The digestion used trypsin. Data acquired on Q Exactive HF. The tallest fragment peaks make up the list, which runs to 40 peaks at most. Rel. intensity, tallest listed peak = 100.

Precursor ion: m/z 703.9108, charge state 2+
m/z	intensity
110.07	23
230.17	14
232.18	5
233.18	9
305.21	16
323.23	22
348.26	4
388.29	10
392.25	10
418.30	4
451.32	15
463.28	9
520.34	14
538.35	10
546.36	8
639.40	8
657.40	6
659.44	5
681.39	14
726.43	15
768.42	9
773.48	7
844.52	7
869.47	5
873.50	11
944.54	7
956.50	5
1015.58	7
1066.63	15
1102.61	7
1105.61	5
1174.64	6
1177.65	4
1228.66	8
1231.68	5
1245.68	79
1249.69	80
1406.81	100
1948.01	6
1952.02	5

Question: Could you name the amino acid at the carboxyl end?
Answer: Lysine, K.

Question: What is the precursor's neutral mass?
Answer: 1405.807 Da, calculated as (m/z − 1.00728) × 2.

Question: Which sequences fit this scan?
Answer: [+304.2071]-SAAFSTSK[+304.2071]
Confidence: very high

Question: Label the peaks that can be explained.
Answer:
m/z 305.21: intact tag
m/z 392.25: b(1)
m/z 451.32: y(1)
m/z 463.28: b(2)
m/z 520.34: y(2)-H2O
m/z 538.35: y(2)
m/z 639.40: y(3)
m/z 681.39: b(4)
m/z 726.43: y(4)
m/z 768.42: b(5)
m/z 869.47: b(6)
m/z 873.50: y(5)
m/z 944.54: y(6)
m/z 956.50: b(7)
m/z 1015.58: y(7)
m/z 1406.81: precursor

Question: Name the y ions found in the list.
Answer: y1, y2, y3, y4, y5, y6 and y7.

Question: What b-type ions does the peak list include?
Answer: b1, b2, b4, b5, b6 and b7.

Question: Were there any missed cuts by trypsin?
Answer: There are none.

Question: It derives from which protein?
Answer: Synergin gamma (Synrg, Q9JKC9), residues 728 to 735.